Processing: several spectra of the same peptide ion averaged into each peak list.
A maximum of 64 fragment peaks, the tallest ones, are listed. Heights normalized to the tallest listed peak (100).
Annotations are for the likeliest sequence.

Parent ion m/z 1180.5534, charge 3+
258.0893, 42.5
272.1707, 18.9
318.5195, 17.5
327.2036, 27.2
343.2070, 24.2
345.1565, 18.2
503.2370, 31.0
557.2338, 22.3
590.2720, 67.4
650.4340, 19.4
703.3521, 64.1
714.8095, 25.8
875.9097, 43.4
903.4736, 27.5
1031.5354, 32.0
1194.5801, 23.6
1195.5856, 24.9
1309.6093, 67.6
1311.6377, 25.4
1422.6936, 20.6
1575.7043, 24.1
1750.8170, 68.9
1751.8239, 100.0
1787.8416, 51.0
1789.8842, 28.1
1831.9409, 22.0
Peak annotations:
ion	m/z
y2	272.1707
y3	343.2070
y4	503.2370
y5	590.2720
y6	703.3521
y8	903.4736
y9	1031.5354
y10	1194.5801
y11	1309.6093
y12	1422.6936
y15	1750.8170
y15²⁺	875.9097
PC[Carbamidomethyl] internal	258.0893
C[Carbamidomethyl]AI internal	345.1565
PC[Carbamidomethyl]AID internal	557.2338
y10 13C	1195.5856
y15 13C	1751.8239
First choice: VN[Deamidated]LIGEHTDYN[Deamidated]DGFVLPC[Carbamidomethyl]AIDYQTVISC[Carbamidomethyl]APR
Match confidence: 90%
Elemental formula: C155H235N39O52S2 | Intensity explained: 74% | Bond coverage: 11 of 30 | Protein match: Galactokinase (galK, P0A6T3) | Protein's organism: Escherichia coli | Residues whose order the peaks leave open: V1-L16, P17-A19, T24-V25, P30-R31

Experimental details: Sampled organism(s): Escherichia coli. Fragmentation mode: HCD.